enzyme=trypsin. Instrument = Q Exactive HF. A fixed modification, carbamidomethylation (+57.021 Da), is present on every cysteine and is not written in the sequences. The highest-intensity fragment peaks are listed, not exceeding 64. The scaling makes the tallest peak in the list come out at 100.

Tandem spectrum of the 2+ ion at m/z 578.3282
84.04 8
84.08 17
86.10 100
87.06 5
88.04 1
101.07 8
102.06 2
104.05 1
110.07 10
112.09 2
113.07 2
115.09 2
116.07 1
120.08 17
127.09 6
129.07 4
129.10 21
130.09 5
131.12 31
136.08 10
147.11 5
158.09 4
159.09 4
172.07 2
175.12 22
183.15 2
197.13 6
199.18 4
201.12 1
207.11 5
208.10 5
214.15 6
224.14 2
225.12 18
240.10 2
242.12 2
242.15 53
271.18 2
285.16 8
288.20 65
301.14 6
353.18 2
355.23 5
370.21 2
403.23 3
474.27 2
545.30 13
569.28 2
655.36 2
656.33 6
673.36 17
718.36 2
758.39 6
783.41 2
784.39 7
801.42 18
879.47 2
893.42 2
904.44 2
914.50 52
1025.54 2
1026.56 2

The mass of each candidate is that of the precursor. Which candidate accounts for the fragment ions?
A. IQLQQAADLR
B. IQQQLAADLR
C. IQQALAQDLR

Option A: IQLQQAADLR.

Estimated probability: 0.99
Matched peaks:
175.12 → y1 +R
288.20 → y2 +L
403.23 → y3 +D
474.27 → y4 +A
545.30 → y5 +A
673.36 → y6 +Q
801.42 → y7 +Q
914.50 → y8 +L
242.15 → b2 +IQ
355.23 → b3 +L
158.09 → y1-NH3
271.18 → y2-NH3
655.36 → y6-H2O
656.33 → y6-NH3
783.41 → y7-H2O
784.39 → y7-NH3
1025.54 → y9-NH3
224.14 → b2-H2O
225.12 → b2-NH3
214.15 → a2
370.21 → internal QLQ
84.04 → Q-NH3 immonium
86.10 → L/I immonium
88.04 → D immonium
101.07 → Q immonium
112.09 → R-NH3 immonium